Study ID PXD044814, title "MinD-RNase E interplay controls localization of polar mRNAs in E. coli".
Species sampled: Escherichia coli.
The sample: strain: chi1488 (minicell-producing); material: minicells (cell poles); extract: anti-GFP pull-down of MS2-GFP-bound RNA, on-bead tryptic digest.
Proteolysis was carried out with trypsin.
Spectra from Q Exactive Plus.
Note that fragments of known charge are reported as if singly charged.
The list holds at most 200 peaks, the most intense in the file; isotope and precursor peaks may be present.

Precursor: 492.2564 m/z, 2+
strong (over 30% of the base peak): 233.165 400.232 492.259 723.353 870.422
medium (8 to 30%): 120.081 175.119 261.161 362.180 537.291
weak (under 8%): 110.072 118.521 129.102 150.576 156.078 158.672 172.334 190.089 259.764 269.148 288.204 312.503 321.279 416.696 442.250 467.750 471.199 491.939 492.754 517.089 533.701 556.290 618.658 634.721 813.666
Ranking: {"IFGEHPQR": "confident, 99%"}
Modifications: none
Chemical formula: C44H66N14O12
Error: -0.2 ppm
Bond coverage: 5 of 7
Residues the ladder does not order: G3-E4, P6-Q7
Ions assigned: 870.422 y7 | 723.353 y6 | 400.232 y3 | 492.259 prec^2+ | 233.165 a2 | 537.291 y4 | 362.180 y6^2+ | 120.081 imm(F) | 261.161 b2 | 175.119 y1 | 269.148 y4^2+ | 471.199 internal-FGEH | 110.072 imm(H)